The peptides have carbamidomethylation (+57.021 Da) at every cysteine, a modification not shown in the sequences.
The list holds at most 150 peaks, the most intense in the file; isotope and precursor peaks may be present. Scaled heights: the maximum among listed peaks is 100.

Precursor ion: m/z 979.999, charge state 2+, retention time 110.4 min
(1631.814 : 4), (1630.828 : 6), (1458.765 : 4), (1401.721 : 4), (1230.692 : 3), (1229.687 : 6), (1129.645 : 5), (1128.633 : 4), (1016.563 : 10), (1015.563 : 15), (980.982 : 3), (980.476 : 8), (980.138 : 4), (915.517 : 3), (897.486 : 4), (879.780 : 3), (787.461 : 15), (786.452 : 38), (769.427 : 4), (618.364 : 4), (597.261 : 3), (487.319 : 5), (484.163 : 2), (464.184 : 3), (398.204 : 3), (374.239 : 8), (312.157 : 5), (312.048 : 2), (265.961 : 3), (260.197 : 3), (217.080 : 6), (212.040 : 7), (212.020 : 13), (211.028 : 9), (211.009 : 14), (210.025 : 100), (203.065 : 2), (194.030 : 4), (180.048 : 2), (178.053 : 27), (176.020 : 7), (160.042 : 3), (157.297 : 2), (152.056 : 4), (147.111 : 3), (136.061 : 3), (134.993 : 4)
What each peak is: 147.111 y1 +K, 260.197 y2 +L, 374.239 y3 +N, 487.319 y4 +L, 618.364 y5 +M, 786.452 y7 +PA, 1015.563 y9 +TQ, 1128.633 y10 +L, 1229.687 y11 +T, 1401.721 y13 +GD, 1458.765 y14 +G, 217.080 b2 +ES, 769.427 y7-NH3, 897.486 y8-NH3, 312.157 b3-H2O, 597.261 b8-H2O, 398.204 int TQPA, 787.461 y7 13C, 1016.563 y9 13C, 1129.645 y10 13C, 1230.692 y11 13C
Proposed peptide: ESIGGGGGDTLTQPAMLNLK
Certainty: 0.99
Competing matches: nothing close
Modified residues: none; Calculated monoisotopic mass: 1957.9779 Da; Backbone bonds with an ion: 12 of 19; Protein: Serrate RNA effector molecule homolog (Ars2, Q9V9K7); Protein positions: 140-159; Taxon: Drosophila melanogaster; Precursor neutral mass: 1957.983 Da; Stretches of unproven order: E1-S2, I3-G6, G8-D9, T12-Q13, P14-A15

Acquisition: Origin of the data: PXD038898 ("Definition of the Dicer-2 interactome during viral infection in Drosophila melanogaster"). Species: Drosophila melanogaster. The protein sample was treated with trypsin for digestion. The mass spectrometer used for acquisition was Q Exactive.